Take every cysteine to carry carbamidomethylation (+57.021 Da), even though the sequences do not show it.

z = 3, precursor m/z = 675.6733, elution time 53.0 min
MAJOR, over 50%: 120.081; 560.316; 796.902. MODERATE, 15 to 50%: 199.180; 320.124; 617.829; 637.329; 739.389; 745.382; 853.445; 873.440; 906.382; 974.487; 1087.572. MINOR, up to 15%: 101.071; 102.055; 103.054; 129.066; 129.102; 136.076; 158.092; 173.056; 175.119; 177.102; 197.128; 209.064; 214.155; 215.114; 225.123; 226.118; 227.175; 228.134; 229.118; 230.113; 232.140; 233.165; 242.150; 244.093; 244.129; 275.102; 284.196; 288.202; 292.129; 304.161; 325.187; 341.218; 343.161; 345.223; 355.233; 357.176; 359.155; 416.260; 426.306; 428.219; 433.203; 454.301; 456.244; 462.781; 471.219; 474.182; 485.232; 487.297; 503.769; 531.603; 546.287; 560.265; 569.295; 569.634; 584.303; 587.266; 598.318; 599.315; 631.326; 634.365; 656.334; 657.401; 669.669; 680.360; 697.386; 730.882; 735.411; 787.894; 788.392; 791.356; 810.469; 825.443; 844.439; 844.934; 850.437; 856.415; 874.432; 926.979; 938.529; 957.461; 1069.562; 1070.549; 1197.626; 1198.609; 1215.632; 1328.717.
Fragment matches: immonium F 120.081; y1-NH3+ 158.092; b2+ 173.056; y1+ 175.119; y2-NH3+ 215.114; internal ID 229.118; y2+ 232.140; internal ALG 242.150; internal DK 244.129; a3+ 292.129; b3+ 320.124; y3+ 345.223; internal DKN[Deamidated] 359.155; y4+ 416.260; b4+ 433.203; internal DKN[Deamidated]D 474.182; y5+ 487.297; y9++ 503.769; y10++ 560.316; y15+++ 569.295; y15+++ M+1 569.634; y11++ 617.829; y6+ 634.365; y17+++ 637.329; precursor-H2O+++ 669.669; y13-NH3++ 730.882; y7+ 735.411; y13++ 739.389; y14-H2O++ 787.894; y14-NH3++ 788.392; b7+ 791.356; y14++ 796.902; y15-H2O++ 844.439; y15-NH3++ 844.934; y8+ 850.437; y15++ 853.445; b8+ 906.382; y16++ 926.979
Peptide: DGFIDKN[Deamidated]DLRDTFAALGR
Assignment confidence: 99%
Mods: deamidation on N7; Elemental formula: C88H137N25O30; Explained intensity: 62%; Bond coverage: 16 of 17; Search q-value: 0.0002; Protein match: Myosin regulatory light chain 2, ventricular/cardiac muscle isoform (MYL2, P10916); Taxon: Homo sapiens

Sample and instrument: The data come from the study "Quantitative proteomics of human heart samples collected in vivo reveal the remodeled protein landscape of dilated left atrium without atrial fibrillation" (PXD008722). The sample is from Homo sapiens. Conditions of this sample: material: right atrium biopsy; clinical group: mitral valve regurgitation; fraction: 9. Digestion was done with trypsin. Acquisition details: instrument Q Exactive, fragmentation HCD.